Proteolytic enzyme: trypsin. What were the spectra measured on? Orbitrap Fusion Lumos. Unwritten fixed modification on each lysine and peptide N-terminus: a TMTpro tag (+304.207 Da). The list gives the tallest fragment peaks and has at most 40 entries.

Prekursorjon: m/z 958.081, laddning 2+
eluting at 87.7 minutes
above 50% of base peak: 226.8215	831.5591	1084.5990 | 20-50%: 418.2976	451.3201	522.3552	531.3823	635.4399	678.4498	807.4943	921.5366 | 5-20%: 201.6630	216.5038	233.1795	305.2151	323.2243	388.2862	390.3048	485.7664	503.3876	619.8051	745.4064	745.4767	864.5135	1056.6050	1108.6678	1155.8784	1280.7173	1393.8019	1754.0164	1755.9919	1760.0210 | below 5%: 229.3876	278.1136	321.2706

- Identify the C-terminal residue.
  Lysine, written K.

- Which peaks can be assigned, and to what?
  451.3201: y1; 522.3552: y2; 635.4399: y3; 831.5591: y5; 1108.6678: y8; 418.2976: b1; 531.3823: b2; 678.4498: b3; 807.4943: b4; 864.5135: b5; 921.5366: b6; 1084.5990: b7; 1280.7173: b9; 1393.8019: b10; 390.3048: a1; 503.3876: a2; 1056.6050: a7; 278.1136: int GGY; 305.2151: tag ion

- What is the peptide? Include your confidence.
  LLFEGGYPVLAK - firm, 99%

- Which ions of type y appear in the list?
  y1, y2, y3, y5 and y8.